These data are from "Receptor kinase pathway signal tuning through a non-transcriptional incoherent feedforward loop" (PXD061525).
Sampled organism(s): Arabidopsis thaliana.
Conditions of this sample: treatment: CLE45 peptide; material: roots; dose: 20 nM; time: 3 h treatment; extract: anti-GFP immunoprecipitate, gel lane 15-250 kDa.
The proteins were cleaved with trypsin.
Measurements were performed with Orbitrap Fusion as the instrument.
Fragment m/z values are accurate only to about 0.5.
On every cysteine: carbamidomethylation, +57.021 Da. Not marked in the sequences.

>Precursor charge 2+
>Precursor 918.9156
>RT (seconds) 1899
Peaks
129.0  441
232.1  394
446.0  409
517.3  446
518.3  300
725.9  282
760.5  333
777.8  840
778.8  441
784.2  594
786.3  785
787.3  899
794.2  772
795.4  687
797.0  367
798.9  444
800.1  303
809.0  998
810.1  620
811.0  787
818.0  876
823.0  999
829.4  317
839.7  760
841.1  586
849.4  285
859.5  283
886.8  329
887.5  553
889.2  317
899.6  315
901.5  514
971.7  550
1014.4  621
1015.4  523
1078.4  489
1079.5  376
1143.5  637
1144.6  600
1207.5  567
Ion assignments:
- y2 +GR, 232.1
- y7, 760.5
- y10 +GM[Oxidation]N, 1078.4
- y11 +E, 1207.5
- y15 2+, 818.0
- b4, 446.0
- b5 +A, 517.3
- y10 M+1, 1079.5
Shortlist:
1. AMKDAIEGM[Oxidation]NGQDLDGR | 0.90
Modified residues: oxidation on M9
Bonds covered: 7 of 16
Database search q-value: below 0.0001
Precursor neutral mass: 1835.817 Da
Order taken from the database: A1-M2, K3-D4, G8-N10, G11-D15, G16-R17